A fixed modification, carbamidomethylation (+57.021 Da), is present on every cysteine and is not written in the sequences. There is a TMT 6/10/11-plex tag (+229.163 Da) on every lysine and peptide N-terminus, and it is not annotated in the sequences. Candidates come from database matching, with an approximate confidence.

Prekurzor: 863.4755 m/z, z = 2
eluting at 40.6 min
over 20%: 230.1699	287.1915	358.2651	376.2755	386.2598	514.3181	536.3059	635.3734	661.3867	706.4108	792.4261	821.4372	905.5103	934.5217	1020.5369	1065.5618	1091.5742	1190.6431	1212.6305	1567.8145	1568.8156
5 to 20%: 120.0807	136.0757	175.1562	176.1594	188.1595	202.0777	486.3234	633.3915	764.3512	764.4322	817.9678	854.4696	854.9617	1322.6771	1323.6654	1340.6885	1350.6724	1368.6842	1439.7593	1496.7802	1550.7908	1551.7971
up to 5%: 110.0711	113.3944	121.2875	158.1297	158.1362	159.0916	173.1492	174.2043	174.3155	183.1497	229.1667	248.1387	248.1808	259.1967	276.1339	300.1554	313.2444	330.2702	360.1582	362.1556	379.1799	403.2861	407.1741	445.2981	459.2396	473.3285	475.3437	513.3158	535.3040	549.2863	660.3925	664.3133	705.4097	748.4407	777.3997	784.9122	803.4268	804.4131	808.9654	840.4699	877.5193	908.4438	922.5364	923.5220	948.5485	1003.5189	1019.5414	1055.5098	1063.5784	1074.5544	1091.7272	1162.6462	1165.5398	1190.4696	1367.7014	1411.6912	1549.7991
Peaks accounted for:
- 376.2755: y1+ +K
- 536.3059: y2+ +C
- 635.3734: y3+ +V
- 706.4108: y4+ +A
- 821.4372: y5+ +D
- 934.5217: y6+ +L
- 1065.5618: y7+ +M
- 1212.6305: y8+ +F
- 1340.6885: y9+ +Q
- 1439.7593: y10+ +V
- 287.1915: b1+ +G
- 386.2598: b2+ +V
- 514.3181: b3+ +Q
- 661.3867: b4+ +F
- 792.4261: b5+ +M
- 905.5103: b6+ +L
- 1020.5369: b7+ +D
- 1091.5742: b8+ +A
- 1190.6431: b9+ +V
- 1350.6724: b10+ +C
- 803.4268: y5-H2O+
- 804.4131: y5-NH3+
- 1322.6771: y9-H2O+
- 1323.6654: y9-NH3+
- 1003.5189: b7-NH3+
- 1074.5544: b8-NH3+
- 259.1967: a1+
- 358.2651: a2+
- 486.3234: a3+
- 633.3915: a4+
- 764.4322: a5+
- 877.5193: a6+
- 1063.5784: a8+
- 1162.6462: a9+
- 854.4696: precursor-H2O++
- 854.9617: precursor-NH3++
- 248.1387: internal QF-CO
- 276.1339: internal QF
- 300.1554: internal LDA
- 360.1582: internal MLD
- 407.1741: internal QFM
- 120.0807: imm F
- 230.1699: whole tag
Putative IDs:
* GVQFMLDAVCK 0.99
Modifications: only the fixed ones
Calculated mass: 1724.9359 Da
Explained intensity: 77%
Backbone bonds with an ion: 10 of 10
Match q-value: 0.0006
Stretches of unproven order: none

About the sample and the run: The sample originates from Chryseobacterium sp. P567. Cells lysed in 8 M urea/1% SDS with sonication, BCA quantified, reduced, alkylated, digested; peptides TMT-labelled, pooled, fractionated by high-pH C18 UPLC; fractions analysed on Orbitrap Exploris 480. Sample conditions: strain: WX1; material: cells; time: 24 h; medium: doxycycline degradation medium. The proteins were cleaved with trypsin. Acquisition: HCD on Orbitrap Exploris 480.